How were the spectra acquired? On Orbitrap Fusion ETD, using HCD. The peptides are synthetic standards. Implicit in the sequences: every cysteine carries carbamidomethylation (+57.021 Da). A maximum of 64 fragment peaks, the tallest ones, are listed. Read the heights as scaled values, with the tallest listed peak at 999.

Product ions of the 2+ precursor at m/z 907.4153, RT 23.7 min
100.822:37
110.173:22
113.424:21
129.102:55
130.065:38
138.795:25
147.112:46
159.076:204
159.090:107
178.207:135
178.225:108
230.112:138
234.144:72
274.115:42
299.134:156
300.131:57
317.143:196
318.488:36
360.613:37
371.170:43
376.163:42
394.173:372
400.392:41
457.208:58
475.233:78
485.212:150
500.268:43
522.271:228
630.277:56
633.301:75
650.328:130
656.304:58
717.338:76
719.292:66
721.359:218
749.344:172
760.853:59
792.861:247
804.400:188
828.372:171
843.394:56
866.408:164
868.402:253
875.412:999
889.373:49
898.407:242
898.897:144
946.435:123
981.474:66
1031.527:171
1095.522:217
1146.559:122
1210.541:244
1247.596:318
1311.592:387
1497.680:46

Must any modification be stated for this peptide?
Yes, the peptide carries oxidation on M10.

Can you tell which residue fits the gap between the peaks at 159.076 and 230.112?
Gap 71.036: alanine (A), residue mass 71.037.

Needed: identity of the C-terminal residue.
It is lysine (K).

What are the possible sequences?
  TGASWTDNIM(ox)AQKCSK [99%]

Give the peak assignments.
| m/z | ion |
|---|---|
| 147.11 | y1 |
| 234.14 | y2 |
| 394.17 | y3 |
| 522.27 | y4 |
| 650.33 | y5 |
| 721.36 | y6 |
| 868.40 | y7 |
| 981.47 | y8 |
| 1095.52 | y9 |
| 1210.54 | y10 |
| 1311.59 | y11 |
| 656.30 | y11++ |
| 1497.68 | y12 |
| 749.34 | y12++ |
| 792.86 | y13++ |
| 828.37 | y14++ |
| 159.08 | b2 |
| 230.11 | b3 |
| 317.14 | b4 |
| 719.29 | b7 |
| 946.44 | b9 |
| 129.10 | y1-H2O |
| 376.16 | y3-H2O |
| 633.30 | y5-NH3 |
| 804.40 | y7-CH4SO |
| 1031.53 | y9-CH4SO |
| 1146.56 | y10-CH4SO |
| 1247.60 | y11-CH4SO |
| 717.34 | y12-CH4SO++ |
| 760.85 | y13-CH4SO++ |
| 299.13 | b4-H2O |
| 485.21 | b5-H2O |
| 875.41 | p-CH4SO++ |
| 898.41 | p-H2O++ |
| 898.90 | p-NH3++ |
| 274.12 | internal SW |
| 475.23 | internal M(ox)AQK |
| 159.09 | Imm-W |

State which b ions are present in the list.
b2, b3, b4, b7 and b9.